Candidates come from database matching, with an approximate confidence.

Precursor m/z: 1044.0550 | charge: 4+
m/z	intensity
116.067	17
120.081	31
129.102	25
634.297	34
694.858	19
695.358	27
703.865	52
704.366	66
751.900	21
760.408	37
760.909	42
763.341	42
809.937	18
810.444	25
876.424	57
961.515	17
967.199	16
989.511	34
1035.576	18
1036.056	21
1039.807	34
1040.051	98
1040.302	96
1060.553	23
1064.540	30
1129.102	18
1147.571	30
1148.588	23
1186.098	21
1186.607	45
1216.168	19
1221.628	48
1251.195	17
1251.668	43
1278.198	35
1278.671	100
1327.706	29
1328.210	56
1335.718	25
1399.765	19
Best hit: QFEFIRGPVFANIVLADEINRAPAKTQSALLEAMQER
ID confidence: 90%
Modifications: none | Molecular formula: C186H298N52O55S | Precursor error: +1.6 ppm | Cleavages seen: 11 of 36 | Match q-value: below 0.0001 | Taxon: Akkermansia muciniphila | Order taken from the database: Q1-F10, A11-N12, L15-A16, D17-Q27, A33-R37
Ions assigned: 120.08: immonium F, 634.30: y(5), 694.86: b(12)-H2O^2+, 695.36: b(12)-NH3^2+, 703.87: b(12)^2+, 704.37: b(12)^2+ isotope, 751.90: b(13)-NH3^2+, 760.41: b(13)^2+, 760.91: b(13)^2+ isotope, 763.34: y(6), 809.94: b(14)^2+, 810.44: b(14)^2+ isotope, 876.42: y(7), 989.51: y(8), 1039.81: precursor-NH3^4+, 1040.05: precursor-NH3^4+ isotope, 1040.30: precursor-NH3^4+ 2nd isotope, 1060.55: y(9), 1129.10: b(20)-NH3^2+, 1147.57: y(10), 1186.10: y(21)^2+, 1186.61: y(21)^2+ isotope, 1221.63: b(10), 1327.71: y(24)^2+, 1328.21: y(24)^2+ isotope

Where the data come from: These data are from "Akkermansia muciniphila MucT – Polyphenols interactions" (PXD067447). Origin (species): Akkermansia muciniphila ATCC BAA-835. Enzyme: trypsin. Instrument: Orbitrap Exploris 480 (fragmentation by HCD).